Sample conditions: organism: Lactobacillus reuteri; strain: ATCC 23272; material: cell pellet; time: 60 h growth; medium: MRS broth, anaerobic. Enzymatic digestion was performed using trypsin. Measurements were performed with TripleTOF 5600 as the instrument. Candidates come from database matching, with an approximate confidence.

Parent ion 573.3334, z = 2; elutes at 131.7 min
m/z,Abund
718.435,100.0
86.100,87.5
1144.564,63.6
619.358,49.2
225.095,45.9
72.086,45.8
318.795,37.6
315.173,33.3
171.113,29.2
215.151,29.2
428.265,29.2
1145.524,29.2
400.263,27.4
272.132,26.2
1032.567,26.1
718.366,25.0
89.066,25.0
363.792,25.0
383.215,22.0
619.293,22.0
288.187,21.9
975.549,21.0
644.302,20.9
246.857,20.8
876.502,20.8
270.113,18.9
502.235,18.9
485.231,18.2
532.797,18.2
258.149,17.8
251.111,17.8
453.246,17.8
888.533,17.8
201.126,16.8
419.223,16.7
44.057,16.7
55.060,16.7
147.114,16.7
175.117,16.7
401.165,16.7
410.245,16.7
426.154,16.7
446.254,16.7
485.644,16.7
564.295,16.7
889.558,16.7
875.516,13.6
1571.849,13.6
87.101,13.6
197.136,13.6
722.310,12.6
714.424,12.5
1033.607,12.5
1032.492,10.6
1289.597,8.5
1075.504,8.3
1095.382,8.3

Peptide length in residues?
11 amino acid residues.

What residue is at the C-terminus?
Arginine, symbol R.

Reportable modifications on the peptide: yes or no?
Modifications to report: none.

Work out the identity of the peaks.
y(6) = 718.435, a(1) = 86.100, y(5) = 619.358, b(4) = 315.173, b(2) = 171.113, b(5) = 428.265, y(10) = 1032.567, y(9) = 975.549, b(3) = 258.149, y(8) = 888.533, y(1) = 175.117, b(5)-H2O = 410.245, a(1) isotope = 87.101

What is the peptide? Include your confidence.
{"IGSGLVTVMIR": "firm, 99%"}

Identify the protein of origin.
Microcompartments protein (Lreu_1741, A5VMA6, Limosilactobacillus reuteri), residues 37 to 47.

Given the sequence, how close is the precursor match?
The deviation from the calculated m/z of 573.3392 is -10.1 ppm.